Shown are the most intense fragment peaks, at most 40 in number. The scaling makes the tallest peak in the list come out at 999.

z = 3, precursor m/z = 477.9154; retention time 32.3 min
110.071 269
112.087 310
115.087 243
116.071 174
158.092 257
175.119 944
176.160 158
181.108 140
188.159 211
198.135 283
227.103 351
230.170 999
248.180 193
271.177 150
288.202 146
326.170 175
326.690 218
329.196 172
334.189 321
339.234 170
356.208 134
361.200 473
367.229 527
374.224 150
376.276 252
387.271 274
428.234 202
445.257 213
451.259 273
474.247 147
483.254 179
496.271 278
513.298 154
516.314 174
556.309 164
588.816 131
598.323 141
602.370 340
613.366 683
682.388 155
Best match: (+229.16)-HERS(+79.97)PEVLR (confidence 0.99)
Chemical formula: C55[13C]4H100N18[15N]O20P
Calculated monoisotopic mass: 1430.7234 Da
Mass error: +0.7 ppm
Intensity explained: 63%
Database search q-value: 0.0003
Protein match: Envoplakin (EVPL, Q92817)
Measured neutral mass: 1430.724 Da
What each peak is: H immonium = 110.071 | R-NH3 immonium = 112.087 | y(1)-NH3 = 158.092 | y(1) = 175.119 | PE internal = 227.103 | whole tag = 230.170 | y(2)-NH3 = 271.177 | y(2) = 288.202 | PEV internal = 326.170 | b(3)++ = 326.690 | a(1) = 339.234 | b(4)-H3PO4++ = 361.200 | b(1) = 367.229 | y(3) = 387.271 | prec-H3PO4+++ = 445.257 | b(6)-H3PO4++ = 474.247 | b(2) = 496.271 | y(4) = 516.314 | y(5) = 613.366 | y(6)-H3PO4 = 682.388

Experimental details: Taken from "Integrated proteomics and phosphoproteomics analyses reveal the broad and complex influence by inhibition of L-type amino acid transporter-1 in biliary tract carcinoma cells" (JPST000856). Taxon: Homo sapiens. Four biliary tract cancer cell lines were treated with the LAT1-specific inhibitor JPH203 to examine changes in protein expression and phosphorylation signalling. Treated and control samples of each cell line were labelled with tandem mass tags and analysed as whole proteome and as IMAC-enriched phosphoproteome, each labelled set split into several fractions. Sample conditions: strain: KKU-213; material: biliary tract cancer cells; extract: IMAC phosphopeptide enrichment. Digestion: trypsin. Instrument used: Q Exactive.